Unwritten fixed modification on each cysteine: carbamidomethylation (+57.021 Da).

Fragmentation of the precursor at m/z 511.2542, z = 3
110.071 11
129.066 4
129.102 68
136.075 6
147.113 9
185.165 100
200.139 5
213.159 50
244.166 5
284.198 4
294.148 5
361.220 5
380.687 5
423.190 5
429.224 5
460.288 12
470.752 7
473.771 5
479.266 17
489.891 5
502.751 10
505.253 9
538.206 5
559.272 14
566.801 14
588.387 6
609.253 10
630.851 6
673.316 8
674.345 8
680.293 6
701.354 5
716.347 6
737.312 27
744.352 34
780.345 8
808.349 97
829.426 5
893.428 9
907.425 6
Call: [Gln->pyro-Glu]-QCKGEGETAKVSVR
Conf.: 90%
Mods: cyclisation to pyroglutamate on the N-terminus | Monoisotopic mass: 1530.7460 Da | Error: -3.4 ppm | Cleavages seen: 6 of 13 | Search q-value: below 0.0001 | Neutral mass: 1530.741 Da | Order taken from the database: Q1-C2, G4-E5, G6-A9, S12-R14
Assignments: y11++ 566.801, y4+ 460.288, prec-H2O+++ 505.253, y12++ 630.851, y5+ 588.387, y3+ 361.220, y9++ 473.771
Probable co-eluting peptide: LVAGAADM[Oxidation]EK, charge 2, m/z 510.75; its peaks: y1+ 147.113, b2+ 213.159, b3+ 284.198, y3+ 423.190, y5+ 609.253, y6+ 680.293, y7+ 737.312, y8+ 808.349, y9+ 907.425

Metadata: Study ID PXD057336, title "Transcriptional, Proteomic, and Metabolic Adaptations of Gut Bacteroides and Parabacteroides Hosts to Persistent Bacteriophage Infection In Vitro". Proteins were cut into peptides with trypsin. MS/MS on Orbitrap Exploris 480, fragmentation by HCD.